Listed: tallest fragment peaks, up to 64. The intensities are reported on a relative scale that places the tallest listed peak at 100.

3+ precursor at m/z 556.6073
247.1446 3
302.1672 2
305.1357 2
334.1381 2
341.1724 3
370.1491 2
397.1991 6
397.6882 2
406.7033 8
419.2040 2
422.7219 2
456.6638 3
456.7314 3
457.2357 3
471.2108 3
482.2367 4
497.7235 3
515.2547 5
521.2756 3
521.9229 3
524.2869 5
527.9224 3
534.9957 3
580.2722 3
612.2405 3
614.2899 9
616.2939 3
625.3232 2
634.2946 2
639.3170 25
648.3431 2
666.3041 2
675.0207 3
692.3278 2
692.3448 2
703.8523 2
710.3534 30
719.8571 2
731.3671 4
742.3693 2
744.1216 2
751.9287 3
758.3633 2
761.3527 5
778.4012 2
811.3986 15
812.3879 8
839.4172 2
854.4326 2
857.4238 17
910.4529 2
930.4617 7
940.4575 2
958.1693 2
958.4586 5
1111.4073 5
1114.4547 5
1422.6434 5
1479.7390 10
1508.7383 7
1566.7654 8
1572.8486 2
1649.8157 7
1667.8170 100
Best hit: TSGHVDK[hydroxyisobutyryl]FADFMVK
Confidence: good
Alternatives: -
Molecular formula: C75H114N18O23S
Explained intensity: 64%
Organism: Mus musculus
Precursor neutral mass: 1666.800 Da
Order not shown by the fragments: G3-V5, D6-K7, F11-M12
Assignments:
- 334.1381: internal-FAD
- 397.1991: b7-H2O++
- 397.6882: b7-NH3++
- 482.2367: b5
- 515.2547: b9++
- 524.2869: y4
- 639.3170: y5
- 692.3448: y6-H2O
- 710.3534: y6
- 731.3671: y12-H2O++
- 761.3527: b13++
- 811.3986: b7
- 839.4172: y7-H2O
- 857.4238: y7
- 940.4575: b8-H2O
- 958.4586: b8
- 1422.6434: b12
- 1479.7390: y12
- 1566.7654: y13
- 1667.8170: prec

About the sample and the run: The sample material stems from Mus musculus. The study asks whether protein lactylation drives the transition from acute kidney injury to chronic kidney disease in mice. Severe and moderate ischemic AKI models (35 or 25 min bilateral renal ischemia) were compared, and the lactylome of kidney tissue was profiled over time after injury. The proteins underwent trypsin digestion. The mass spectrometer used for acquisition was timsTOF Pro. Fragment m/z values are singly charged equivalents where a charge could be assigned, and as recorded otherwise.